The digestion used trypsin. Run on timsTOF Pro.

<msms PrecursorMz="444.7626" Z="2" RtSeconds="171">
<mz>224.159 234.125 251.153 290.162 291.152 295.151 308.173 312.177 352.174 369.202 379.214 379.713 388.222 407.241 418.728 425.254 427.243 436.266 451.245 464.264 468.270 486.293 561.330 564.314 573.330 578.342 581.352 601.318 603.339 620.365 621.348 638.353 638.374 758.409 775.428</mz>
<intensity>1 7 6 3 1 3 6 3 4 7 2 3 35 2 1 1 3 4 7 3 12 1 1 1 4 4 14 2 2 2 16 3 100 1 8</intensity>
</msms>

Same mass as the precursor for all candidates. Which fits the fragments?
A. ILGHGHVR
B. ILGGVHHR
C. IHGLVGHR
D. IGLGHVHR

C
Matched b and y ion counts: 4 for A, 3 for B, 9 for C and 3 for D.

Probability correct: 0.99
Matched peaks: 251.153 -> b2, 290.162 -> b3-H2O, 295.151 -> y2-NH3, 308.173 -> b3, 312.177 -> y2, 352.174 -> y3-NH3, 369.202 -> y3, 379.713 -> y7-NH3²⁺, 388.222 -> y7²⁺, 407.241 -> internal HGLV, 451.245 -> y4-NH3, 468.270 -> y4, 581.352 -> y5, 621.348 -> y6-NH3, 638.374 -> y6, 758.409 -> y7-NH3, 775.428 -> y7